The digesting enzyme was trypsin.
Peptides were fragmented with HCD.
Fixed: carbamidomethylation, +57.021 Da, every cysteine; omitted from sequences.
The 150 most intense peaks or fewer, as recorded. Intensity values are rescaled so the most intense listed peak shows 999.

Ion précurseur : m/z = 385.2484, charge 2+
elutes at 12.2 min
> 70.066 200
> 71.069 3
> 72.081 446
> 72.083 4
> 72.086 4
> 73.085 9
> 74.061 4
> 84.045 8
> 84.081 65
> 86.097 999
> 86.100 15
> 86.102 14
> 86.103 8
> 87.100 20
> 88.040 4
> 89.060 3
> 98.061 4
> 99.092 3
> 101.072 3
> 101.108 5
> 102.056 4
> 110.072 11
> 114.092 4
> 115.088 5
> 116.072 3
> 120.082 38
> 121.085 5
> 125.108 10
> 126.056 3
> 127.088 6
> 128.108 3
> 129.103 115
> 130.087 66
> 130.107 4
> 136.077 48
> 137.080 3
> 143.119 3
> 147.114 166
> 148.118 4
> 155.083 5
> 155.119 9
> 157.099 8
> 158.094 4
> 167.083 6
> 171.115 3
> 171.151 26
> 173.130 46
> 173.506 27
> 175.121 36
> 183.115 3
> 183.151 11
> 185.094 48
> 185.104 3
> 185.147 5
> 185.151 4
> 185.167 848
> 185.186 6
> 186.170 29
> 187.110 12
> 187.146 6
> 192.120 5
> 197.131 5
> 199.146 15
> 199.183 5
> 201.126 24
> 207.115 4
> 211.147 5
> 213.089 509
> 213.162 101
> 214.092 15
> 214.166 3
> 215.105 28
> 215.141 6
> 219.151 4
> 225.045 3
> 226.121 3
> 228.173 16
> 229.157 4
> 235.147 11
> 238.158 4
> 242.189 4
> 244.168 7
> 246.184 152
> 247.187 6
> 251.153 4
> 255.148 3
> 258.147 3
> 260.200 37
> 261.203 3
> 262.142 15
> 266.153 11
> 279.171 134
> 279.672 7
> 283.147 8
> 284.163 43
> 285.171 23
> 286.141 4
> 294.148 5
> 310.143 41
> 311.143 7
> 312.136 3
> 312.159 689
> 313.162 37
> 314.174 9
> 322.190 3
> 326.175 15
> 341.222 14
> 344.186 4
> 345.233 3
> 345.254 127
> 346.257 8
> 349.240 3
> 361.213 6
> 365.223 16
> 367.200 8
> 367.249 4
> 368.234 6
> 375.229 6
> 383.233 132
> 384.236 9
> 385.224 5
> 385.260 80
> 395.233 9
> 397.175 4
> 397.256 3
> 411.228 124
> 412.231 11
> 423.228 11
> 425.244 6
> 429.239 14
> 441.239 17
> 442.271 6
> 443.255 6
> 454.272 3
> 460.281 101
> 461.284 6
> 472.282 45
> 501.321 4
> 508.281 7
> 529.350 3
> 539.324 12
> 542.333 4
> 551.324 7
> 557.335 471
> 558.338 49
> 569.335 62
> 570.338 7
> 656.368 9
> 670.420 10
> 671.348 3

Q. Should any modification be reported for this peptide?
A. No, none to report.

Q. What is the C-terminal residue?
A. K = lysine.

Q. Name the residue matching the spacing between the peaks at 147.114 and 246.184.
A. They sit 99.070 apart, and that matches valine (V) (residue mass 99.068).

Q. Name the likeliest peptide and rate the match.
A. VIPDVVK (99%)

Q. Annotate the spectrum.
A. 147.11 [y1] | 246.18 [y2] | 345.25 [y3] | 460.28 [y4] | 557.34 [y5] | 279.17 [y5^2] | 670.42 [y6] | 213.16 [b2] | 425.24 [b4] | 129.10 [y1-18] | 130.09 [y1-17] | 228.17 [y2-18] | 229.16 [y2-17] | 442.27 [y4-18] | 443.26 [y4-17] | 539.32 [y5-18] | 185.17 [a2] | 171.15 [internal VV-28] | 183.15 [internal IP-28] | 185.09 [internal PD-28] | 187.11 [internal DV-28] | 199.15 [internal VV] | 211.15 [internal IP] | 213.09 [internal PD] | 215.11 [internal DV] | 312.16 [internal PDV] | 314.17 [internal DVV] | 326.18 [internal IPD] | 411.23 [internal PDVV] | 70.07 [imm. P] | 72.08 [imm. V] | 84.08 [imm. K-17] | 86.10 [imm. L/I] | 88.04 [imm. D] | 101.11 [imm. K] | 71.07 [imm. P iso1] | 73.09 [imm. V iso1] | 130.11 [y1-18 iso1] | 148.12 [y1 iso1] | 186.17 [a2 iso1] | 214.09 [internal PD iso1] | 214.17 [b2 iso1] | 247.19 [y2 iso1] | 279.67 [y5^2 iso1] | 313.16 [internal PDV iso1] | 346.26 [y3 iso1] | 412.23 [internal PDVV iso1] | 461.28 [y4 iso1] | 558.34 [y5 iso1]